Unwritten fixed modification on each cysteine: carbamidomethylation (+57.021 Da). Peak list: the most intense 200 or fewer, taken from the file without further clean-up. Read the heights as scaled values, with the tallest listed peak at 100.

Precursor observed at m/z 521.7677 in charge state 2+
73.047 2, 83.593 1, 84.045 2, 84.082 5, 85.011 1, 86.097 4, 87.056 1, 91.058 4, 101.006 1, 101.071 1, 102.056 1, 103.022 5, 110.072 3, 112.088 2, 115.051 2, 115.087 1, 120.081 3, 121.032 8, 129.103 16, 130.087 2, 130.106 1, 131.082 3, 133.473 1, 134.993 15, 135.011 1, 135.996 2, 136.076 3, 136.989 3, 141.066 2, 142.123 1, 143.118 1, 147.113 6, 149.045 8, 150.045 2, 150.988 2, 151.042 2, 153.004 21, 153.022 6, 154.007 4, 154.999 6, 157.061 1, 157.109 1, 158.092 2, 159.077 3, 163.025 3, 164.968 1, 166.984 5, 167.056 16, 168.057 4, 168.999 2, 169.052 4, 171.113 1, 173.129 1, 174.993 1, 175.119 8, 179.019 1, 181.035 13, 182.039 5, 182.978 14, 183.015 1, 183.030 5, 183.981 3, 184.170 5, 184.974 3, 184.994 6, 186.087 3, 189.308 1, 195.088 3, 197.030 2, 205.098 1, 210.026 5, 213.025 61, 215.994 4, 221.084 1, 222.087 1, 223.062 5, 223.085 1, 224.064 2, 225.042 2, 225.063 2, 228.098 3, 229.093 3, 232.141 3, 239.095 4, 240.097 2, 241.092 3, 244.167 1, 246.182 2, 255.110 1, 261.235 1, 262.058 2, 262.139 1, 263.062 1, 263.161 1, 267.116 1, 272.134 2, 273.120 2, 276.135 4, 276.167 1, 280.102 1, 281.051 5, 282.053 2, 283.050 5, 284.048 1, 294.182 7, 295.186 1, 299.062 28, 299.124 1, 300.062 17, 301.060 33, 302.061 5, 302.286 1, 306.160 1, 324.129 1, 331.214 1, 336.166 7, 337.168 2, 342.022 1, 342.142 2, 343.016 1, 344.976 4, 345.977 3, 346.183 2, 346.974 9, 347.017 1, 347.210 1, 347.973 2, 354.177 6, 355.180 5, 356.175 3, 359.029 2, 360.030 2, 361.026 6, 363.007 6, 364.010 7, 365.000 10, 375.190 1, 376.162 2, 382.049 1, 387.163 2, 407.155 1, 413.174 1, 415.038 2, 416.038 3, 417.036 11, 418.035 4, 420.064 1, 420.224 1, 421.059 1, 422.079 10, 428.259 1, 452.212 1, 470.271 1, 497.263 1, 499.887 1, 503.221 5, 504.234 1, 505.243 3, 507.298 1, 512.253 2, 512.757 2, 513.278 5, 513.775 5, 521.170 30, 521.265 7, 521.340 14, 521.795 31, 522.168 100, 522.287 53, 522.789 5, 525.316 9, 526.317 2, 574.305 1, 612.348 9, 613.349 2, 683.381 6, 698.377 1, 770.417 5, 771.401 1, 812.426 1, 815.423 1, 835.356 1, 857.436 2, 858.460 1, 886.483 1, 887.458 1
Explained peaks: 175.12 = y1 +R, 331.21 = y3 +GV, 428.26 = y4 +P, 525.32 = y5 +P, 612.35 = y6 +S, 683.38 = y7 +A, 770.42 = y8 +S, 115.05 = b2 +GG, 186.09 = b3 +A, 273.12 = b4 +S, 157.11 = y1-H2O, 420.22 = y9-H2O++, 255.11 = b4-H2O, 342.14 = b5-H2O, 413.17 = b6-H2O, 87.06 = a2, 158.09 = a3, 112.09 = imm. R-NH3, 526.32 = y5 M+1, 613.35 = y6 M+1
Call: GGASSASPPGVR (0.90)
Molecular formula: C42H71N15O16
Precursor error: +0.5 ppm
Intensity explained: 7%
Bonds covered: 9 of 11
Species: Ectocarpus siliculosus
Measured neutral mass: 1041.521 Da
Stretches of unproven order: G10-V11

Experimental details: The sample originates from Ectocarpus siliculosus. Sample details: strain: Ec32; material: histones from isolated nuclei; extract: acid-extracted histones, SDS-PAGE gel band, protease digest. The sample was digested using trypsin. Fragmentation was carried out by HCD, with Q Exactive HF-X as the instrument.